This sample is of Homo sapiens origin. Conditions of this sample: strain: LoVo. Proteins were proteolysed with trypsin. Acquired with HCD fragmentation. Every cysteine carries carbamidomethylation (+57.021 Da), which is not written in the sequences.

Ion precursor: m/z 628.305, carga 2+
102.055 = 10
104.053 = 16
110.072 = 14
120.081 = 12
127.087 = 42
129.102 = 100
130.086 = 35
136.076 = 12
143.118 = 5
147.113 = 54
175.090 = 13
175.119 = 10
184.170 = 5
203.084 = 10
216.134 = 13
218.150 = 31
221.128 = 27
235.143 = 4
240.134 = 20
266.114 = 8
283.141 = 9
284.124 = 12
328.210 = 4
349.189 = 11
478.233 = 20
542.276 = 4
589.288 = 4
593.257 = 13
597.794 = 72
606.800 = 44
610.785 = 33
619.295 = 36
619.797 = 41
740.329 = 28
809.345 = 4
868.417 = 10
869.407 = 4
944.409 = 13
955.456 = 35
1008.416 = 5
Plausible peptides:
#1 (carb)-EKSKFDEMAK | 99%
Share of listed intensity explained: 61%; Bonds covered: 9 of 9; Protein match: High mobility group protein B3 (HMGB3, O15347); Order not shown by the fragments: none
Assigned peaks:
- 102.055: imm E
- 104.053: imm M
- 120.081: imm F
- 129.102: y1-H2O
- 130.086: y1-NH3
- 147.113: y1
- 175.090: MA-CO internal
- 203.084: MA internal
- 216.134: KS internal
- 218.150: y2
- 283.141: b2-H2O
- 284.124: b2-NH3
- 349.189: y3
- 478.233: y4
- 542.276: y9²⁺
- 593.257: y5
- 619.295: parent-H2O²⁺
- 619.797: parent-H2O²⁺ 13C
- 740.329: y6
- 868.417: y7
- 955.456: y8